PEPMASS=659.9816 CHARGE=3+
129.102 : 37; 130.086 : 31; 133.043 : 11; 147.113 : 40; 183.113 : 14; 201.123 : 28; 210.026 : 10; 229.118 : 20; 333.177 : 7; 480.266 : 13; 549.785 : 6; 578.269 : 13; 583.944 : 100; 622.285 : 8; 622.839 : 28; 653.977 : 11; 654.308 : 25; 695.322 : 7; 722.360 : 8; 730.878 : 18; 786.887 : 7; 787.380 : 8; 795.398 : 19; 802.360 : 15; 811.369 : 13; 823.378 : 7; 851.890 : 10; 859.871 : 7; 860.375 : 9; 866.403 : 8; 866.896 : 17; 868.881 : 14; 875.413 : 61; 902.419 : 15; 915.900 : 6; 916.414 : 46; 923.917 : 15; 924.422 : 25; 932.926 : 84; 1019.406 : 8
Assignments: 129.102 is y1-H2O | 130.086 is y1-NH3 | 133.043 is imm C(cam) | 147.113 is y1 | 201.123 is a2 | 229.118 is b2 | 333.177 is y3 | 480.266 is y8^2 | 583.944 is y14^3 | 622.285 is y15^3 | 622.839 is y10^2 | 653.977 is parent-H2O^3 | 654.308 is parent-NH3^3 | 695.322 is b11^2 | 722.360 is y12-NH3^2 | 730.878 is y12^2 | 786.887 is y13-NH3^2 | 795.398 is y13^2 | 823.378 is b13^2 | 851.890 is b14^2 | 866.403 is y14-H2O^2 | 866.896 is y14-NH3^2 | 875.413 is y14^2 | 916.414 is b15^2 | 923.917 is y15-H2O^2 | 924.422 is y15-NH3^2 | 932.926 is y15^2 | 1019.406 is b8
Rank 1: LDC[+57.0215]ETDREITRQQGEK (prob. 99%)
Precursor mass error: +0.4 ppm
Explained intensity: 84%
Bond coverage: 10 of 15
Taxon: Homo sapiens
Order not fixed by the main ion series: T5-D6, R7-E8, I9-R11

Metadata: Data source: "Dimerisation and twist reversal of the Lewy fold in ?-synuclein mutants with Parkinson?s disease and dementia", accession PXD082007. Sample: Homo sapiens. Sarkosyl-insoluble pellets dissolved in hexafluoroisopropanol, dried, reduced/alkylated in urea, digested with Lys-C then trypsin, desalted on C18/Poros R3 stage tips; label-free LC-MS/MS on Q Exactive Plus Orbitrap. The sample: material: brain; extract: sarkosyl-insoluble fraction; clinical group: Parkinson's disease; method: label-free LC-MS/MS, Q Exactive Plus. Digestion was done with trypsin. Method used for fragmentation: HCD.